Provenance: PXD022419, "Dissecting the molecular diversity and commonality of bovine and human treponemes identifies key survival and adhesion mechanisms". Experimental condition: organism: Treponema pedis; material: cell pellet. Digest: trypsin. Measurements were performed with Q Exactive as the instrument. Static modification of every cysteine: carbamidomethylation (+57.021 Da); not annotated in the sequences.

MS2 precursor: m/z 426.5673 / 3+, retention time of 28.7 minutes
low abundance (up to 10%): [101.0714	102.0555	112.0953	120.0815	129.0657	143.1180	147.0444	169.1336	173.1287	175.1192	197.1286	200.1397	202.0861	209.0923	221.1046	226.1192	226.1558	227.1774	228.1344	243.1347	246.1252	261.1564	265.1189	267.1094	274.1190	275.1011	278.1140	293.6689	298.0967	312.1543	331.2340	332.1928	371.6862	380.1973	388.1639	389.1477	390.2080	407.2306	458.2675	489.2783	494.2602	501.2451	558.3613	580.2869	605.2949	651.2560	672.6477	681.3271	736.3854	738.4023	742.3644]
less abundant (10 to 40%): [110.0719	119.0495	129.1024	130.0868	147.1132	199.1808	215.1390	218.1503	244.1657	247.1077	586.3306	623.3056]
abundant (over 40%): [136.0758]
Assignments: E immonium (102.06) | Y immonium (136.08) | y1 (175.12) | y5++ (293.67) | y3 (390.21) | y4 (489.28) | y5 (586.33)
Proposed peptide: KISEYAPVTNR, confident, 98%
Elemental formula: C56H92N16O18; Monoisotopic mass: 1276.6776 Da; Intensity explained: 28%; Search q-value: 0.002; From protein: ABC transporter permease (TPE_1912, S6A4E9); Order not fixed by the main ion series: K1-A6, T9-N10